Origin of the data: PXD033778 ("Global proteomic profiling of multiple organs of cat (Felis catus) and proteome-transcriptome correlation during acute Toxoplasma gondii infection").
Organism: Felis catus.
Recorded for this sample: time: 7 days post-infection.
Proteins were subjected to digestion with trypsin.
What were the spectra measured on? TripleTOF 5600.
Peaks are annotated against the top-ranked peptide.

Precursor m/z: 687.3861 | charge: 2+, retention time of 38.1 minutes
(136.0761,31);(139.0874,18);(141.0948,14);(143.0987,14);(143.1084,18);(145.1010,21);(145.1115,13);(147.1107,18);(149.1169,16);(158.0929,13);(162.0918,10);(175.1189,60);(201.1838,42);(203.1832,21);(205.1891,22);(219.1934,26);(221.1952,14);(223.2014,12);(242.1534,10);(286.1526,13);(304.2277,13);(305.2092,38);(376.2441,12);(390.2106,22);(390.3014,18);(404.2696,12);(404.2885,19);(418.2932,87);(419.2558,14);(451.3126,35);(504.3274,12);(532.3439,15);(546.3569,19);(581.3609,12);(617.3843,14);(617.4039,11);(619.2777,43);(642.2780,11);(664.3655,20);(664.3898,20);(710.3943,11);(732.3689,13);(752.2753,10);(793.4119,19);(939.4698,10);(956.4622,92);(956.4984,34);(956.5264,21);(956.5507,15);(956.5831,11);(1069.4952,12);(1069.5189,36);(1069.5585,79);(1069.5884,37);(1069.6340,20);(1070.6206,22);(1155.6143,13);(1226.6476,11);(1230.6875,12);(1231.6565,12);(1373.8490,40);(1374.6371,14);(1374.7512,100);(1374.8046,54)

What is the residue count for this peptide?
Its length is 8 residues.

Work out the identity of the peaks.
y1 (175.12); y5 (664.39); y6 (793.41); y7 (956.50); b1 (418.29); b2 (581.36); b3 (710.39); y1-17 (158.09); y2-17 (286.15); y7-17 (939.47); a1 (390.30); imm(Y) (136.08)

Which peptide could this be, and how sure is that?
(+304.21)-IYEFTLQR
How sure: 0.95
Alternatives: nothing close

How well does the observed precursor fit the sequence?
The theoretical m/z is 687.3902, which gives an error of -5.9 ppm.

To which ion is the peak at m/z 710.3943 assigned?
The ion b3 gives the peak at m/z 710.3943; it corresponds to the first 3 residues (IYE), charge 1+.